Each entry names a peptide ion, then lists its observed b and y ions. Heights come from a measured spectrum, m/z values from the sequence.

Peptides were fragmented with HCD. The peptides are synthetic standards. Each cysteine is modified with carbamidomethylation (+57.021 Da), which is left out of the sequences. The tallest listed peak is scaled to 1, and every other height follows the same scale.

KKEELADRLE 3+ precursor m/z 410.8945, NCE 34
845.436 (0.02) y7
716.394 (0.07) y6
628.366 (0.02) b5
603.310 (1.00) y5
551.791 (0.04) y9++
532.273 (0.73) y4
515.282 (0.07) b4
485.769 (0.03) b8++
417.246 (0.24) y3
386.240 (0.02) b3
314.687 (0.03) b5++
302.158 (0.03) y5++
261.145 (0.04) y2
258.145 (0.03) b4++
257.197 (0.03) b2
148.060 (0.11) y1
129.102 (0.23) b2++

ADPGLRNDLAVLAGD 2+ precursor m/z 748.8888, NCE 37
1310.706 (0.02) y13
1235.674 (0.06) b12
1122.590 (0.64) b11
1043.548 (0.02) y10
1023.522 (1.00) b10
952.485 (0.25) b9
839.401 (0.18) b8
724.374 (0.01) b7
610.331 (0.04) b6
561.799 (0.12) b11++
512.265 (0.51) b10++
476.746 (0.42) b9++
454.230 (0.04) b5
420.204 (0.02) b8++
375.187 (0.11) y4
362.690 (0.02) b7++
341.146 (0.02) b4
262.103 (0.31) y3
191.066 (0.48) y2
187.071 (0.06) b2
134.045 (0.27) y1

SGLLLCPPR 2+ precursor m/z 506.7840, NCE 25
868.507 (0.03) y7
755.423 (0.52) y6
644.344 (0.06) b6
642.339 (1.00) y5
529.255 (0.88) y4
484.313 (0.15) b5
434.757 (0.07) y7++
378.215 (0.13) y6++
371.229 (0.32) b4
369.224 (0.46) y3
321.673 (0.04) y5++
272.172 (0.02) y2
265.131 (0.03) y4++
258.145 (0.67) b3
175.119 (0.03) y1
145.061 (0.02) b2

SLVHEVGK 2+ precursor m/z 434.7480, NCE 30
781.457 (0.07) y7
722.383 (0.12) b7
668.373 (0.90) y6
665.362 (0.09) b6
569.304 (1.00) y5
566.293 (0.27) b5
437.251 (0.19) b4
432.245 (0.36) y4
391.232 (0.25) y7++
334.690 (0.55) y6++
303.203 (0.19) y3
300.192 (0.05) b3
285.156 (0.37) y5++
204.134 (0.32) y2
201.123 (0.80) b2
147.113 (0.51) y1

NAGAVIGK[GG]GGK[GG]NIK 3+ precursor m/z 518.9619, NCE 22
1029.580 (0.01) y8
730.421 (0.04) y6
720.918 (0.12) y13++
685.399 (1.00) y12++
656.888 (0.11) y11++
621.370 (0.21) y10++
571.836 (0.19) y9++
526.298 (0.01) b6
515.294 (0.12) y8++
486.783 (0.01) y7++
413.214 (0.04) b5
365.714 (0.01) y6++
314.146 (0.07) b4
243.109 (0.04) b3
186.087 (0.25) b2
147.113 (0.01) y1

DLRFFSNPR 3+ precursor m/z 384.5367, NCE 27
880.431 (0.02) b7
767.383 (0.08) y6
766.388 (0.16) b6
679.356 (0.22) b5
620.315 (0.08) y5
532.288 (0.39) b4
518.788 (0.10) y8++
473.247 (0.94) y4
462.246 (0.67) y7++
386.215 (0.45) y3
385.219 (0.25) b3
340.182 (0.02) b5++
272.172 (1.00) y2
237.127 (0.02) y4++
229.118 (0.06) b2
175.119 (0.40) y1
136.589 (0.10) y2++

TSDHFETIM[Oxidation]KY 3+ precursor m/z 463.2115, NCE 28
1078.451 (0.02) b9
947.454 (0.14) y7
931.416 (0.02) b8
818.332 (0.14) b7
717.284 (0.20) b6
671.343 (0.21) y5
643.790 (1.00) y10++
603.777 (0.02) b10++
600.274 (0.28) y9++
570.296 (0.13) y4
542.760 (0.21) y8++
457.212 (0.56) y3
441.173 (0.12) b4
409.669 (0.02) b7++
359.146 (0.06) b6++
336.175 (0.02) y5++
310.176 (0.32) y2
294.624 (0.01) b5++
285.651 (0.04) y4++
221.090 (0.01) b4++
189.087 (0.11) b2
182.081 (0.17) y1

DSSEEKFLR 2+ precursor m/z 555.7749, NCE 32
908.484 (0.76) y7
823.347 (0.07) b7
821.452 (0.55) y6
692.409 (1.00) y5
563.366 (0.79) y4
548.183 (0.05) b5
498.261 (0.75) y8++
454.745 (0.97) y7++
435.271 (0.67) y3
419.141 (0.06) b4
411.229 (0.11) y6++
346.708 (0.08) y5++
290.098 (0.07) b3
288.203 (0.26) y2
203.066 (0.31) b2
175.119 (0.52) y1

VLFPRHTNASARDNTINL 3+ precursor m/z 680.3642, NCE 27
1074.554 (0.05) y10
970.508 (0.16) y17++
954.495 (0.45) b17++
916.485 (0.05) y8
913.966 (0.55) y16++
897.474 (1.00) b16++
840.932 (0.95) b15++
840.432 (0.45) y15++
790.408 (0.07) b14++
733.387 (0.09) b13++
518.788 (0.05) b9++
483.269 (0.09) b8++
426.248 (0.02) b7++
360.228 (0.05) b3
246.145 (0.41) y2
213.160 (0.32) b2
132.102 (0.30) y1

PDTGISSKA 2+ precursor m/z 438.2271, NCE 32
778.394 (0.79) y8
663.367 (0.65) y7
658.304 (0.05) b7
571.272 (0.07) b6
562.320 (0.30) y6
505.298 (0.10) y5
484.240 (0.15) b5
393.703 (0.08) b8++
392.214 (0.55) y4
371.156 (0.28) b4
314.135 (0.26) b3
305.182 (0.26) y3
218.150 (0.46) y2
213.087 (1.00) b2

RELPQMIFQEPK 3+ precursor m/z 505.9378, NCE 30
1020.518 (0.01) y8
892.460 (0.33) y7
868.471 (0.08) b7
761.419 (0.46) y6
755.387 (0.61) b6
648.335 (0.96) y5
624.346 (1.00) b5
559.289 (0.01) y9++
501.267 (0.15) y4
496.288 (0.05) b4
399.235 (0.76) b3
381.213 (0.04) y6++
378.197 (0.02) b6++
373.208 (0.07) y3
324.671 (0.04) y5++
312.677 (0.13) b5++
286.151 (0.05) b2
248.648 (0.11) b4++
244.166 (0.51) y2
147.113 (0.08) y1

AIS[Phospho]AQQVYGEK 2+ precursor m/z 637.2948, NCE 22
1089.461 (0.81) y9
941.413 (0.04) b8
922.463 (0.18) y8
851.426 (0.36) y7
778.349 (0.08) b7
723.367 (0.33) y6
679.281 (0.08) b6
601.776 (0.09) y10++
595.309 (0.21) y5
551.223 (0.10) b5
545.234 (0.07) y9++
496.240 (1.00) y4
426.217 (0.01) y7++
423.164 (0.02) b4
352.127 (0.15) b3
333.177 (0.31) y3
276.155 (0.02) y2
185.128 (0.30) b2

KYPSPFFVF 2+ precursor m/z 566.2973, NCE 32
966.508 (0.29) b8
867.440 (1.00) b7
840.429 (0.08) y7
720.372 (0.62) b6
656.344 (0.05) y5
573.303 (0.04) b5
483.758 (0.02) b8++
476.250 (0.06) b4
434.224 (0.07) b7++
360.689 (0.03) b6++
292.166 (0.05) b2
287.155 (0.05) b5++
265.155 (0.36) y2
166.086 (0.65) y1